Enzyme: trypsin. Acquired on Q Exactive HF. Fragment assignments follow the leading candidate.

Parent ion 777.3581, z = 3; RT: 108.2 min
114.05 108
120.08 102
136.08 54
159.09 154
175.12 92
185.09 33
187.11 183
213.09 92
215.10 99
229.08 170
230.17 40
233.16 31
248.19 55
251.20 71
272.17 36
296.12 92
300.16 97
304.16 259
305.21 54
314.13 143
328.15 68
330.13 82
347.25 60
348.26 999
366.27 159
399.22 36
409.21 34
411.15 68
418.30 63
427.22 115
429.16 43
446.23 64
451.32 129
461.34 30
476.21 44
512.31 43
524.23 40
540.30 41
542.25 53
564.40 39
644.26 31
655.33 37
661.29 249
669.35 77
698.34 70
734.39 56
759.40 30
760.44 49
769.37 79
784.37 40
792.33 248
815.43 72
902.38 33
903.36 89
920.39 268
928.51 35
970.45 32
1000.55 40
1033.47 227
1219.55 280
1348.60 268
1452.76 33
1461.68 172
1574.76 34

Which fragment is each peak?
y1	175.12
y2	304.16
y4	476.21
y6	661.29
y7	792.33
y8	920.39
y9	1033.47
y10	1219.55
y11	1348.60
y12	1461.68
y13	1574.76
b1	114.05
b2	229.08
b3	328.15
y6-NH3	644.26
y8-H2O	902.38
y8-NH3	903.36
a3	300.16
internal DP-CO	185.09
internal DV-CO	187.11
internal DP	213.09
internal DV	215.10
internal PDT-H2O	296.12
internal PDT	314.13
internal DVD	330.13
internal PDTL	427.22
internal DPDT	429.16
internal PDTLL	540.30
internal PDTLLE	669.35
Imm-W	159.09

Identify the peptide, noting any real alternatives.
[Acetyl]-ADVDPDTLLEWLQMGQGDER
Chance of being right: 99%